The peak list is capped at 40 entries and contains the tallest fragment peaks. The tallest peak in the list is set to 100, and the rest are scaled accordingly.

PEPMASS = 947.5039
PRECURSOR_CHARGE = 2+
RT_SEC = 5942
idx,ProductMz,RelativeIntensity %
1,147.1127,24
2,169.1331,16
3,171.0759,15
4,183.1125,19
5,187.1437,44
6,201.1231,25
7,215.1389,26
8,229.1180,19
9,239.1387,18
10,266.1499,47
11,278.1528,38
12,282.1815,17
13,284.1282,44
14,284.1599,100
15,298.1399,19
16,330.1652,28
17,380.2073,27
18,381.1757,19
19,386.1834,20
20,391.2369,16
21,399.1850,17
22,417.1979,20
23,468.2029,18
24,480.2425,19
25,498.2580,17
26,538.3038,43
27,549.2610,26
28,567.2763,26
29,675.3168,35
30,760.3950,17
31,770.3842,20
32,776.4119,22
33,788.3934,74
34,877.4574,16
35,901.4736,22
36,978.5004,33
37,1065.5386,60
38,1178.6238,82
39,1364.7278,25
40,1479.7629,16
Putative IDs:
1) LSTLDSVLSTTTHFIMK (prob. 0.99)
Molecular formula: C84H140N20O27S
Calculated monoisotopic mass: 1892.9918 Da
Precursor mass error: +0.8 ppm
Bond coverage: 11 of 16
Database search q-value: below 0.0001
Protein: Winged helix-turn-helix DNA-binding family protein (BG04_1938, A0A0B6ALP3)
Protein positions: 128-144
Species: Priestia megaterium
Neutral mass: 1892.993 Da
Matched peaks:
147.1127  y1
183.1125  b2-H2O
187.1437  TL-CO internal
201.1231  b2
215.1389  TL internal
229.1180  LD internal
278.1528  y2
284.1599  b3-H2O
330.1652  TLD internal
386.1834  THF internal
391.2369  y3
417.1979  STLD internal
538.3038  y4
776.4119  y6
877.4574  y7
978.5004  y8
1065.5386  y9
1178.6238  y10
1364.7278  y12

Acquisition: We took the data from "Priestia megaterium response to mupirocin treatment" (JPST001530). The sample under study is from Priestia megaterium NBRC 15308 = ATCC 14581. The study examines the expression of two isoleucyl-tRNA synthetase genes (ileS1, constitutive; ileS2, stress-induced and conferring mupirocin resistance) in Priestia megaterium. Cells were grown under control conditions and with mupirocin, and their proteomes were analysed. Conditions of this sample: strain: NBRC 15308 (ATCC 14581). The digesting enzyme was trypsin. Recorded on Q Exactive.